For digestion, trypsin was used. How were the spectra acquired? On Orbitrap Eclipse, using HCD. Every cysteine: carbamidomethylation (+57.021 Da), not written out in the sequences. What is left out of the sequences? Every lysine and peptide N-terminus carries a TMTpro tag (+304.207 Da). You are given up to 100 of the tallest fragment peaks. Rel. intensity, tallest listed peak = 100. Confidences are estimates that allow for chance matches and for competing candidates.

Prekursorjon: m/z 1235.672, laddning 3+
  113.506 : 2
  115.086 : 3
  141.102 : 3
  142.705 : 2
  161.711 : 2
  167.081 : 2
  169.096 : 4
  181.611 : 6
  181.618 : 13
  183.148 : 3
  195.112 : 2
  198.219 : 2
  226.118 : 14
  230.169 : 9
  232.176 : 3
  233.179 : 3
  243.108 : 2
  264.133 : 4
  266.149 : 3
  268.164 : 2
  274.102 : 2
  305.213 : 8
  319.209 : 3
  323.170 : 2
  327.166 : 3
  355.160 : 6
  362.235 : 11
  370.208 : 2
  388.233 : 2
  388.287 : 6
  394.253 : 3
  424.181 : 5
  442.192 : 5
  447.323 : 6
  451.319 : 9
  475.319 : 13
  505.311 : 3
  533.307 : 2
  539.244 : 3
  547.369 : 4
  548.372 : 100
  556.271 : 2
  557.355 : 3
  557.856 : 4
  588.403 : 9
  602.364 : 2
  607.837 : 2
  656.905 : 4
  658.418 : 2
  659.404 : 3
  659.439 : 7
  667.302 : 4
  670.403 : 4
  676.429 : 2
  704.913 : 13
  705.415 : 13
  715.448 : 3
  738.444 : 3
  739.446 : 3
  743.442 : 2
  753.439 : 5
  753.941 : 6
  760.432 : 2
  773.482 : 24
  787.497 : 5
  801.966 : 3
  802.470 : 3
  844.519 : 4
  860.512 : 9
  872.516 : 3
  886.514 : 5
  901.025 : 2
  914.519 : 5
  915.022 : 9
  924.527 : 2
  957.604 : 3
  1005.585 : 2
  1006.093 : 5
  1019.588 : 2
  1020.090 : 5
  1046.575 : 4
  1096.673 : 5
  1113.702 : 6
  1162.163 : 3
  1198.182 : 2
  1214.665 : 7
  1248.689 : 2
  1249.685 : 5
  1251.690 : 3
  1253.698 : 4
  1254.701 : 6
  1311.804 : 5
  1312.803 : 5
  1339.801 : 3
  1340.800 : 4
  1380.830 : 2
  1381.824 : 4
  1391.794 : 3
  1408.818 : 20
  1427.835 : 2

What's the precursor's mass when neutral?
A neutral mass of 3703.994 Da follows from (m/z − 1.00728) × 3.

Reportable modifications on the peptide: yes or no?
Yes. What should be reported: phosphorylation on S11.

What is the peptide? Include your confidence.
  GLLAQGLRPES[Phospho]PPPAGPLLNGAPAGESPQPK (0.99)

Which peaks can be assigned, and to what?
141.102 → internal PA-CO
169.096 → internal PA
195.112 → internal PP
226.118 → internal PQ
243.108 → internal NGA
266.149 → internal PPA
268.164 → internal GPL
274.102 → internal GES
305.213 → tag ion
323.170 → internal PQP
355.160 → internal PAGE
362.235 → b1+
370.208 → internal LAQG
442.192 → internal ESPQ
447.323 → a2+
451.319 → y1+
475.319 → b2+
533.307 → internal PPAGPL
539.244 → internal PAGESP
548.372 → y2+
557.355 → b8++
557.856 → b8++ iso1
588.403 → b3+
607.837 → y9++
658.418 → y3-H2O+
659.404 → y3-NH3+
659.439 → b4+
670.403 → b10++
676.429 → y3+
704.913 → b11-H3PO4++
705.415 → b11-H3PO4++ iso1
753.439 → b12-H3PO4++
753.941 → b12-H3PO4++ iso1
773.482 → y4+
787.497 → b5+
801.966 → b13-H3PO4++
802.470 → b13-H3PO4++ iso1
844.519 → b6+
860.512 → y5+
914.519 → b16-H3PO4++
915.022 → b16-H3PO4++ iso1
957.604 → b7+
1019.588 → b18-H3PO4++
1020.090 → b18-H3PO4++ iso1
1046.575 → y7+
1096.673 → b8-NH3+
1113.702 → b8+
1214.665 → y9+
1311.804 → a10+
1312.803 → a10+ iso1
1339.801 → b10+
1340.800 → b10+ iso1
1408.818 → b11-H3PO4+

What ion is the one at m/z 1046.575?
The ion y7+ accounts for m/z 1046.575: the last 7 residues (GESPQPK), charge 1+.